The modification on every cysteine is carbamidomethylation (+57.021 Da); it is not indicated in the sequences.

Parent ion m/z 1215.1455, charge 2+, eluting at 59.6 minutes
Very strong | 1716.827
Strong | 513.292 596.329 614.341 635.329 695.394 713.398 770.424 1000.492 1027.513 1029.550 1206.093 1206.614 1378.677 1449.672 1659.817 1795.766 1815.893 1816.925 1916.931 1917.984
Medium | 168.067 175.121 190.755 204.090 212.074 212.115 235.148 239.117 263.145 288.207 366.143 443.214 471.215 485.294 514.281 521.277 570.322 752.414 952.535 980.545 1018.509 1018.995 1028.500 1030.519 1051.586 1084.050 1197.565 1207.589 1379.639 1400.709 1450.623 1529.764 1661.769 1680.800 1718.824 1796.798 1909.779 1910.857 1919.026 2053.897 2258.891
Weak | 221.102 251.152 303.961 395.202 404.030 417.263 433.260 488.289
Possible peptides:
1. YVIHTVGPIAYGEPSASQAAELR	very high
Chemical formula: C109H169N29O34 | Calculated mass: 2428.2387 Da | Precursor mass error: +15.5 ppm | Explained intensity: 63% | Backbone bonds with an ion: 12 of 22 | Neutral mass: 2428.276 Da | Residues whose order the peaks leave open: Y1-V2, P8-I9, Y11-E13, P14-A19, A20-E21
Ions assigned: 175.121 is y1; 288.207 is y2; 488.289 is y4; 1029.550 is y10; 1378.677 is y13; 1449.672 is y14; 1659.817 is y16; 1716.827 is y17; 1815.893 is y18; 1916.931 is y19; 1027.513 is y20++; 1084.050 is y21++; 614.341 is b5; 713.398 is b6; 770.424 is b7; 980.545 is b9; 1051.586 is b10; 1400.709 is b13; 1197.565 is y12-H2O; 1018.509 is y20-H2O++; 1018.995 is y20-NH3++; 596.329 is b5-H2O; 695.394 is b6-H2O; 752.414 is b7-H2O; 235.148 is a2; 1206.093 is precursor-H2O++; 1206.614 is precursor-NH3++; 395.202 is int HTVG; 471.215 is int PSASQ

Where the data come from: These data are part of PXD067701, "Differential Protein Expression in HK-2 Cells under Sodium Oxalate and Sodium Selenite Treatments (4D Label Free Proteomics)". The sample comes from Homo sapiens. Proteolysis: trypsin. Recorded with HCD fragmentation (instrument: Q Exactive).